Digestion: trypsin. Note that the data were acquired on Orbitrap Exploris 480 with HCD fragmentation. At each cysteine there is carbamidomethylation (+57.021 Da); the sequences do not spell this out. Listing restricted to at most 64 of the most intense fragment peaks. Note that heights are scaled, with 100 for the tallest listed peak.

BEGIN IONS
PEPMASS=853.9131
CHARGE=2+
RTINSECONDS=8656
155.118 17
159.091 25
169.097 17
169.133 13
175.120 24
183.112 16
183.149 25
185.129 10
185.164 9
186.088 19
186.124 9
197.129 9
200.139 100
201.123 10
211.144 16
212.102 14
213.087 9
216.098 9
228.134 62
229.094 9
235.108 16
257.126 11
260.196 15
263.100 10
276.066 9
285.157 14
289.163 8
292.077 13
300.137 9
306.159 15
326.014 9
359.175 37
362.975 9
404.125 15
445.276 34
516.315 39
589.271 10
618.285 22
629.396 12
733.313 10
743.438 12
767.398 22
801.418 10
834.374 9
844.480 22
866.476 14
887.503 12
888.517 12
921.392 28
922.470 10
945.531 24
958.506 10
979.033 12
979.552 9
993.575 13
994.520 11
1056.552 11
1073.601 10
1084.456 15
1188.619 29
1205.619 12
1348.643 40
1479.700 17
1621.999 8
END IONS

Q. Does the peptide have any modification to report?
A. No reportable modification.

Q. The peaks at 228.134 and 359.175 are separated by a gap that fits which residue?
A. The difference is 131.041, which corresponds to methionine (M), residue mass 131.040.

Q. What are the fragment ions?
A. 185.13: int(IA), 186.09: int(GQ), 200.14: a2, 216.10: int(TN), 228.13: b2, 257.13: int(AGQ), 260.20: y2, 276.07: int(CD), 292.08: int(MC), 359.18: b3, 404.13: int(CDQ), 445.28: y4, 516.32: y5, 629.40: y6, 743.44: y7, 844.48: y8, 945.53: y9, 1056.55: y10-NH3, 1073.60: y10, 1188.62: y11, 1348.64: y12, 1479.70: y13

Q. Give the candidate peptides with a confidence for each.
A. NLMCDQTTNIAGQLK (0.99)

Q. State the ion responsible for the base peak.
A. At m/z 200.139: a2, corresponding to the first 2 residues (NL), charge 1+, minus CO.

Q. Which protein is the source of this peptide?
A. Extra-cytoplasmic Solute Receptor (bug, Q1LS60), residues 202 to 216.

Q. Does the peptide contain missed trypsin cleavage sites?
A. No missed cleavages.